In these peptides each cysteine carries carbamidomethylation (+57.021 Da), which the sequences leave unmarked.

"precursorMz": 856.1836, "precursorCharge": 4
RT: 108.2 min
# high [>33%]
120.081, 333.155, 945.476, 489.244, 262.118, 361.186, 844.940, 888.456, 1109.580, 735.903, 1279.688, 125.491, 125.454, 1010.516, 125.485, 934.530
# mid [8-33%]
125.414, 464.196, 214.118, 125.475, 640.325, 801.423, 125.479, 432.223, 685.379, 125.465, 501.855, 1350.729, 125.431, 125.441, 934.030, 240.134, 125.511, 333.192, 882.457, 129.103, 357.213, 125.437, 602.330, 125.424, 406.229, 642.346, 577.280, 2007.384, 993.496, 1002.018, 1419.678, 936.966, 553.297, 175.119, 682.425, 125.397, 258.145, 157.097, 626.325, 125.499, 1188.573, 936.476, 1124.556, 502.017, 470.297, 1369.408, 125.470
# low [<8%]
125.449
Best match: (carb)-AFAMIIDKLEEDINSSMTNSTAASRPPVTLR
Confidence in the match: high, 90%
Modified residues: carbamylation on the N-terminus | Formula: C145H241N41O50S2 | Calculated mass: 3420.7017 Da | Cleavages seen: 14 of 30 | Protein: Poly(rC)-binding protein 1 (PCBP1, Q15365) | Protein positions: 71-101 | Species: Homo sapiens
Peak labels:
120.081	imm F
175.119	y1
262.118	b2
333.155	b3
357.213	int. IDK
464.196	b4
470.297	int. IIDK
577.280	b5
682.425	y6
685.379	y13²⁺
735.903	y14²⁺
801.423	y15²⁺
844.940	y16²⁺
888.456	y17²⁺
936.476	y18-H2O²⁺
936.966	y18-NH3²⁺
945.476	y18²⁺
993.496	y19-NH3²⁺
1002.018	y19²⁺
1188.573	y22²⁺
1419.678	b12

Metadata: In terms of species, the sample is from Homo sapiens. Experimental condition: material: Burkitt lymphoma cells; extract: whole proteome; method: Q Exactive LC-MS/MS. Protease used: trypsin. Which fragmentation method? HCD.